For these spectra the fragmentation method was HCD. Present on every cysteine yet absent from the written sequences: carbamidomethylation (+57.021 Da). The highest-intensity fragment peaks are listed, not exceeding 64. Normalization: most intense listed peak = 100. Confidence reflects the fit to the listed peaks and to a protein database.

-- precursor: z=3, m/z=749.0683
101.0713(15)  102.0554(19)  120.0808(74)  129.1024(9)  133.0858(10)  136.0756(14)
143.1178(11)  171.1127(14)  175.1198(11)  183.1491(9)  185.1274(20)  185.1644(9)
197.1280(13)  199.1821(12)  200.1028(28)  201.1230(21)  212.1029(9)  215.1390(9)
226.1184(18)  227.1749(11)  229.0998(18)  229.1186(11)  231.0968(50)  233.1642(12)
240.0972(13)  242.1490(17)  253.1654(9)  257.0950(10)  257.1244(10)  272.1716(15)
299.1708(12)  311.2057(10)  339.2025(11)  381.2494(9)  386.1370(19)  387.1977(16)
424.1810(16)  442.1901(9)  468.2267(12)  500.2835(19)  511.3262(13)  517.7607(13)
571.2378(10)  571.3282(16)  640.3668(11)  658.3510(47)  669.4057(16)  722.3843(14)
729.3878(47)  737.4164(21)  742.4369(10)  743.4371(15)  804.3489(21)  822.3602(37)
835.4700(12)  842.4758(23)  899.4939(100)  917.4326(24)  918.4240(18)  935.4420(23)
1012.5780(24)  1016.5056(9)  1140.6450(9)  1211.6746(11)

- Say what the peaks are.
  231.0968: y(2), 387.1977: y(3), 500.2835: y(4), 658.3510: y(6), 729.3878: y(7), 842.4758: y(8), 899.4939: y(9), 1012.5780: y(10), 1140.6450: y(11), 1211.6746: y(12), 257.1244: b(2), 822.3602: b(7), 935.4420: b(8), 240.0972: b(2)-NH3, 442.1901: b(4)-NH3, 804.3489: b(7)-H2O, 917.4326: b(8)-H2O, 918.4240: b(8)-NH3, 1016.5056: b(9)-H2O, 101.0713: a(1), 143.1178: VA-CO internal, 171.1127: VA internal, 185.1274: LA internal, 200.1028: AQ internal, 201.1230: DL-CO internal, 229.1186: DL internal, 242.1490: QL internal, 299.1708: VAQ internal, 120.0808: immonium F

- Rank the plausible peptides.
  QQTTFTDLVAQLGLASALRPD
Confidence: firm

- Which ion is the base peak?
  m/z 899.4939 is assigned as y(9), that is, the last 9 residues (GLASALRPD), charge 1+.

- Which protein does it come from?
  Periostin (POSTN, Q15063), residues 380 to 400.